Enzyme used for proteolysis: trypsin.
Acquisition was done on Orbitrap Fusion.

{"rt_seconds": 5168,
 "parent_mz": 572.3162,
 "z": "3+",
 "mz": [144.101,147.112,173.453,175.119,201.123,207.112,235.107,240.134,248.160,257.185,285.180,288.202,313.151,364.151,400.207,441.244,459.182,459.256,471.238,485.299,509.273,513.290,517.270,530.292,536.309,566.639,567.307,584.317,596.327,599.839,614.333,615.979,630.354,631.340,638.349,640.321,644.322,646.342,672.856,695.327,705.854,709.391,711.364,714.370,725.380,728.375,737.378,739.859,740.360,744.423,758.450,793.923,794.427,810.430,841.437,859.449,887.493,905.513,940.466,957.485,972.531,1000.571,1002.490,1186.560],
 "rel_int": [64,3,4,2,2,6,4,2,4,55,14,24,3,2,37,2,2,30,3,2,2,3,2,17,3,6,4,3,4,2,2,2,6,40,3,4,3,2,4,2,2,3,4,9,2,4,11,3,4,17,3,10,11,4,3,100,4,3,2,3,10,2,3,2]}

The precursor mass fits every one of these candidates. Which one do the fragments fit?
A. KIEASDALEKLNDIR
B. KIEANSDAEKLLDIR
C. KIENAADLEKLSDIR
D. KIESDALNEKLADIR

Selected: A, KIEASDALEKLNDIR. Matched b and y ions by option: 15 for A, 6 for B, 6 for C and 8 for D.

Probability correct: 0.99
Fragment matches: 288.20 [y2], 737.38 [y13(2+)], 794.43 [y14(2+) M+1], 793.92 [y14(2+)], 714.37 [b13(2+)], 566.64 [parent-NH3(3+)], 630.35 [y5], 728.38 [y13-H2O(2+)], 810.43 [b8-H2O], 887.49 [y7], 672.86 [y12(2+)], 758.45 [y6], 536.31 [y9(2+)], 957.49 [b9], 644.32 [b6], 517.27 [y4], 175.12 [y1], 599.84 [b11(2+)], 1000.57 [y8], 705.85 [b13-NH3(2+)], 940.47 [b9-NH3]